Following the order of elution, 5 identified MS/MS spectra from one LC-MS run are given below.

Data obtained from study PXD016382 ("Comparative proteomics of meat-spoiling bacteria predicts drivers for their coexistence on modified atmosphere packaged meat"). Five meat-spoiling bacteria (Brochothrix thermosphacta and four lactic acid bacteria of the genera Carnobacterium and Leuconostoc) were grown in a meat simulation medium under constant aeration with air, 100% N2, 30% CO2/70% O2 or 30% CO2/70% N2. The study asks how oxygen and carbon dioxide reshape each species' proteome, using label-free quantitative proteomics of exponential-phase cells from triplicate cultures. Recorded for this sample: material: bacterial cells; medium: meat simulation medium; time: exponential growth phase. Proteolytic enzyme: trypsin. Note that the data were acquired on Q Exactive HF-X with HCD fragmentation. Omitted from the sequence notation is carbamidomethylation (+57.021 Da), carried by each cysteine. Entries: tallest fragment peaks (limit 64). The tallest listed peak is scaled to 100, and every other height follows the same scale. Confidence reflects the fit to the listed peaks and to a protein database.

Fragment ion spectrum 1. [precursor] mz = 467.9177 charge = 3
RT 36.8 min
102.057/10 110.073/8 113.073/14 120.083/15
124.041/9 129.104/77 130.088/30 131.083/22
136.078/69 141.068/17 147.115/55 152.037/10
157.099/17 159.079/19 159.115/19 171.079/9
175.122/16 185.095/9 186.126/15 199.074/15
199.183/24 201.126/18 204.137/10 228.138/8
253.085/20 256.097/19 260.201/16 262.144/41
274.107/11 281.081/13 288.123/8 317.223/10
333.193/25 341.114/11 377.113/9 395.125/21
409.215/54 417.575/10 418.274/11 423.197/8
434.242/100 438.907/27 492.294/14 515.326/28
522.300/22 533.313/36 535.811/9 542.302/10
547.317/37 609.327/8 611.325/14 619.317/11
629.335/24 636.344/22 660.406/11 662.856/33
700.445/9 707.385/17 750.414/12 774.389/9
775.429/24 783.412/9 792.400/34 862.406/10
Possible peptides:
1) SPM[+15.9949]SPWGKPTLGK | 99%
Error: +13.6 ppm
Assigned peaks:
102.057/10 [?] 110.073/8 [?] 113.073/14 [?] 120.083/15 [?]
124.041/9 [?] 129.104/77 [y1-H2O] 130.088/30 [y1-NH3] 131.083/22 [?]
136.078/69 [?] 141.068/17 [?] 147.115/55 [y1] 152.037/10 [?]
157.099/17 [a2] 159.079/19 [?] 159.115/19 [y3^2] 171.079/9 [?]
175.122/16 [?] 185.095/9 [b2] 186.126/15 [y2-H2O] 199.074/15 [?]
199.183/24 [?] 201.126/18 [y4-NH3^2] 204.137/10 [y2] 228.138/8 [?]
253.085/20 [?] 256.097/19 [?] 260.201/16 [?] 262.144/41 [?]
274.107/11 [?] 281.081/13 [?] 288.123/8 [?] 317.223/10 [y3]
333.193/25 [?] 341.114/11 [?] 377.113/9 [?] 395.125/21 [?]
409.215/54 [?] 417.575/10 [?] 418.274/11 [y4] 423.197/8 [?]
434.242/100 [?] 438.907/27 [y12^3] 492.294/14 [y9^2] 515.326/28 [y5]
522.300/22 [?] 533.313/36 [?] 535.811/9 [y10^2] 542.302/10 [?]
547.317/37 [?] 609.327/8 [y11^2] 611.325/14 [?] 619.317/11 [b12-H2O^2]
629.335/24 [?] 636.344/22 [?] 660.406/11 [?] 662.856/33 [?]
700.445/9 [y7] 707.385/17 [?] 750.414/12 [?] 774.389/9 [?]
775.429/24 [?] 783.412/9 [?] 792.400/34 [?] 862.406/10 [?]

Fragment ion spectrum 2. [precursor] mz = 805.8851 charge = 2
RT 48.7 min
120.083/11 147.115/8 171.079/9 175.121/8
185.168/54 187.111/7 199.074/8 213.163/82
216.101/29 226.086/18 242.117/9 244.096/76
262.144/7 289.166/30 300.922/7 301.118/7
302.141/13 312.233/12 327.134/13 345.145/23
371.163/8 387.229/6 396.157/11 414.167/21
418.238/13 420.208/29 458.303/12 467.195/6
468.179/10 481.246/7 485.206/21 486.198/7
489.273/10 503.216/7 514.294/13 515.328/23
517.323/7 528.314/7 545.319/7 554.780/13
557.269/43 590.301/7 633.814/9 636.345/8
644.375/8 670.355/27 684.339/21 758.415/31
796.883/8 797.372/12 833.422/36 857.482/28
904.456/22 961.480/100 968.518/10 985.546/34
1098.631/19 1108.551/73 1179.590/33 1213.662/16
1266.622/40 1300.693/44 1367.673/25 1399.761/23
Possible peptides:
1) NETSAFGAYLHMGGR | 99%
Error: +15.5 ppm
Assigned peaks:
120.083/11 [imm F] 147.115/8 [?] 171.079/9 [?] 175.121/8 [y1]
185.168/54 [?] 187.111/7 [?] 199.074/8 [?] 213.163/82 [?]
216.101/29 [a2] 226.086/18 [b2-H2O] 242.117/9 [?] 244.096/76 [b2]
262.144/7 [?] 289.166/30 [y3] 300.922/7 [?] 301.118/7 [?]
302.141/13 [?] 312.233/12 [?] 327.134/13 [b3-H2O] 345.145/23 [b3]
371.163/8 [?] 387.229/6 [?] 396.157/11 [?] 414.167/21 [b4-H2O]
418.238/13 [?] 420.208/29 [y4] 458.303/12 [?] 467.195/6 [?]
468.179/10 [?] 481.246/7 [y9^2] 485.206/21 [b5-H2O] 486.198/7 [?]
489.273/10 [?] 503.216/7 [b5] 514.294/13 [?] 515.328/23 [?]
517.323/7 [?] 528.314/7 [?] 545.319/7 [?] 554.780/13 [y10^2]
557.269/43 [y5] 590.301/7 [y11^2] 633.814/9 [y12^2] 636.345/8 [?]
644.375/8 [?] 670.355/27 [y6] 684.339/21 [y13^2] 758.415/31 [?]
796.883/8 [p-H2O^2] 797.372/12 [p-NH3^2] 833.422/36 [y7] 857.482/28 [?]
904.456/22 [y8] 961.480/100 [y9] 968.518/10 [?] 985.546/34 [?]
1098.631/19 [?] 1108.551/73 [y10] 1179.590/33 [y11] 1213.662/16 [?]
1266.622/40 [y12] 1300.693/44 [?] 1367.673/25 [y13] 1399.761/23 [?]
Apparently also in the isolation window: LVVSDIQVNEGPTLK, charge 2, m/z 806.46; its peaks: 147.12 [y1] | 213.16 [b2] | 312.23 [b3] | 458.30 [y4] | 514.29 [b5] | 515.33 [y5] | 644.38 [y6] | 758.42 [y7] | 857.48 [y8] | 985.55 [y9] | 1098.63 [y10] | 1213.66 [y11] | 1300.69 [y12] | 1399.76 [y13]

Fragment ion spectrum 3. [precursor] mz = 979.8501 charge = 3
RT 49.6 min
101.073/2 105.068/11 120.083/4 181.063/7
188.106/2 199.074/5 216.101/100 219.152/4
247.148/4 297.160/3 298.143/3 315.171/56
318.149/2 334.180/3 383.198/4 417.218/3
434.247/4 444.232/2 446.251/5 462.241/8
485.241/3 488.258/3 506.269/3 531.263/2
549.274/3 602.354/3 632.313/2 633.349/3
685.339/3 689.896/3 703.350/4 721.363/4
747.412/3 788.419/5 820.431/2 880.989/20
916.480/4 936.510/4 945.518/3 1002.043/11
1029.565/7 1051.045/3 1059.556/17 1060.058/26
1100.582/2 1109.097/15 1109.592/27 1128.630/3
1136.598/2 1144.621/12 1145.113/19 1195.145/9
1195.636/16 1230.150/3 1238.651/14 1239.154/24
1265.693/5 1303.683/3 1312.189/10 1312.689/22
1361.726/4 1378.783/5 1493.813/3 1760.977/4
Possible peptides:
1) SQVFSTAVDNQPAVDIHVLQGERPMAK | 99%
Error: +16.0 ppm
Assigned peaks:
101.073/2 [imm Q] 105.068/11 [?] 120.083/4 [imm F] 181.063/7 [?]
188.106/2 [a2] 199.074/5 [b2-NH3] 216.101/100 [b2] 219.152/4 [int(VF-CO)]
247.148/4 [int(VF)] 297.160/3 [b3-H2O] 298.143/3 [b3-NH3] 315.171/56 [b3]
318.149/2 [?] 334.180/3 [int(VFS)] 383.198/4 [int(PAVD)] 417.218/3 [?]
434.247/4 [a4] 444.232/2 [b4-H2O] 446.251/5 [y4] 462.241/8 [b4]
485.241/3 [?] 488.258/3 [?] 506.269/3 [?] 531.263/2 [b5-H2O]
549.274/3 [b5] 602.354/3 [y5] 632.313/2 [b6-H2O] 633.349/3 [y11^2]
685.339/3 [?] 689.896/3 [y12^2] 703.350/4 [b7-H2O] 721.363/4 [b7]
747.412/3 [y13^2] 788.419/5 [y7] 820.431/2 [b8] 880.989/20 [y16^2]
916.480/4 [y8] 936.510/4 [y17-NH3^2] 945.518/3 [?] 1002.043/11 [y18^2]
1029.565/7 [y9] 1051.045/3 [y19-NH3^2] 1059.556/17 [y19^2] 1060.058/26 [y19^2+i]
1100.582/2 [y20-NH3^2] 1109.097/15 [y20^2] 1109.592/27 [y20^2+i] 1128.630/3 [y10]
1136.598/2 [?] 1144.621/12 [y21^2] 1145.113/19 [?] 1195.145/9 [y22^2]
1195.636/16 [?] 1230.150/3 [y23-NH3^2] 1238.651/14 [y23^2] 1239.154/24 [y23^2+i]
1265.693/5 [y11] 1303.683/3 [y24-NH3^2] 1312.189/10 [y24^2] 1312.689/22 [y24^2+i]
1361.726/4 [y25^2] 1378.783/5 [y12] 1493.813/3 [y13] 1760.977/4 [y16]

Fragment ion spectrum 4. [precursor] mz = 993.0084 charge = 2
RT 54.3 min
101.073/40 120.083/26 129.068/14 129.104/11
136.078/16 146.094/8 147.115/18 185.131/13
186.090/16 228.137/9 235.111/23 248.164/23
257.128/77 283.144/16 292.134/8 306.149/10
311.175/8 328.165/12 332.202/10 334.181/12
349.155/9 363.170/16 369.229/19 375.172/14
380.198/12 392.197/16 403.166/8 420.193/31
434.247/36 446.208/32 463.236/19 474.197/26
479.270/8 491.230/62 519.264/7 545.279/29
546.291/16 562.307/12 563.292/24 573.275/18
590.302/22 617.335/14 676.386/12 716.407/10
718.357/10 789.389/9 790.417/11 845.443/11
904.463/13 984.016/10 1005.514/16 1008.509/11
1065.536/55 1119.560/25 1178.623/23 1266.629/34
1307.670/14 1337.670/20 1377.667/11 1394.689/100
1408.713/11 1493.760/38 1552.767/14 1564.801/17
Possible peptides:
1) LAFTGSTEIGYEVAEQAAK | 99%
Error: +11.7 ppm
Assigned peaks:
101.073/40 [imm Q] 120.083/26 [imm F] 129.068/14 [?] 129.104/11 [y1-H2O]
136.078/16 [imm Y] 146.094/8 [?] 147.115/18 [y1] 185.131/13 [b2]
186.090/16 [?] 228.137/9 [?] 235.111/23 [?] 248.164/23 [?]
257.128/77 [?] 283.144/16 [?] 292.134/8 [?] 306.149/10 [int(FTG)]
311.175/8 [?] 328.165/12 [?] 332.202/10 [b3] 334.181/12 [int(IGY)]
349.155/9 [?] 363.170/16 [?] 369.229/19 [?] 375.172/14 [?]
380.198/12 [?] 392.197/16 [?] 403.166/8 [?] 420.193/31 [?]
434.247/36 [?] 446.208/32 [?] 463.236/19 [?] 474.197/26 [?]
479.270/8 [?] 491.230/62 [?] 519.264/7 [?] 545.279/29 [?]
546.291/16 [y5] 562.307/12 [?] 563.292/24 [?] 573.275/18 [?]
590.302/22 [?] 617.335/14 [y6] 676.386/12 [?] 716.407/10 [y7]
718.357/10 [?] 789.389/9 [b8-H2O] 790.417/11 [?] 845.443/11 [y8]
904.463/13 [?] 984.016/10 [p-H2O^2] 1005.514/16 [?] 1008.509/11 [y9]
1065.536/55 [y10] 1119.560/25 [?] 1178.623/23 [y11] 1266.629/34 [?]
1307.670/14 [y12] 1337.670/20 [?] 1377.667/11 [?] 1394.689/100 [?]
1408.713/11 [y13] 1493.760/38 [?] 1552.767/14 [y15] 1564.801/17 [?]
Apparently also in the isolation window: AGQYAVGAFNTNNLEWTK, charge 2, m/z 992.49; its peaks: 129.07 [b2] | 248.16 [y2] | 257.13 [b3] | 420.19 [b4] | 434.25 [y3] | 491.23 [b5] | 563.29 [y4] | 590.30 [b6] | 718.36 [b8] | 790.42 [y6] | 904.46 [y7] | 1005.51 [y8] | 1119.56 [y9] | 1266.63 [y10] | 1337.67 [y11] | 1394.69 [y12] | 1493.76 [y13] | 1564.80 [y14]

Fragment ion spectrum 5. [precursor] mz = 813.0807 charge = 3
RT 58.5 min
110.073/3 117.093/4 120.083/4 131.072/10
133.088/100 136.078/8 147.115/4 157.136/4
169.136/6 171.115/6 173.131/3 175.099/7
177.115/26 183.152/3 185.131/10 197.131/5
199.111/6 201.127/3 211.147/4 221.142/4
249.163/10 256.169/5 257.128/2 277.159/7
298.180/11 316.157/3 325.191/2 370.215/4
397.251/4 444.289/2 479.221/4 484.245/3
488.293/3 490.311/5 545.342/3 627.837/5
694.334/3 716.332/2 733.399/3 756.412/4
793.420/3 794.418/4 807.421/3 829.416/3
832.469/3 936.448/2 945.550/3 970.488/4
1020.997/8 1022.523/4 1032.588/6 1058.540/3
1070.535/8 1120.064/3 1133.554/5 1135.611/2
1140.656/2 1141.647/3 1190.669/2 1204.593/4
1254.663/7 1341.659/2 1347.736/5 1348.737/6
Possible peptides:
1) TPVVGIDVWEHAYYLNYQNR | 90%
Error: +13.9 ppm
Assigned peaks:
110.073/3 [imm H] 117.093/4 [?] 120.083/4 [?] 131.072/10 [?]
133.088/100 [?] 136.078/8 [imm Y] 147.115/4 [?] 157.136/4 [?]
169.136/6 [?] 171.115/6 [a2] 173.131/3 [?] 175.099/7 [?]
177.115/26 [?] 183.152/3 [?] 185.131/10 [?] 197.131/5 [?]
199.111/6 [b2] 201.127/3 [?] 211.147/4 [?] 221.142/4 [?]
249.163/10 [?] 256.169/5 [?] 257.128/2 [?] 277.159/7 [?]
298.180/11 [b3] 316.157/3 [?] 325.191/2 [?] 370.215/4 [?]
397.251/4 [b4] 444.289/2 [?] 479.221/4 [?] 484.245/3 [?]
488.293/3 [?] 490.311/5 [?] 545.342/3 [?] 627.837/5 [?]
694.334/3 [y5] 716.332/2 [?] 733.399/3 [?] 756.412/4 [?]
793.420/3 [?] 794.418/4 [?] 807.421/3 [y6] 829.416/3 [?]
832.469/3 [?] 936.448/2 [?] 945.550/3 [?] 970.488/4 [y7]
1020.997/8 [y16^2] 1022.523/4 [?] 1032.588/6 [?] 1058.540/3 [?]
1070.535/8 [y17^2] 1120.064/3 [y18^2] 1133.554/5 [y8] 1135.611/2 [?]
1140.656/2 [?] 1141.647/3 [?] 1190.669/2 [?] 1204.593/4 [y9]
1254.663/7 [?] 1341.659/2 [y10] 1347.736/5 [?] 1348.737/6 [?]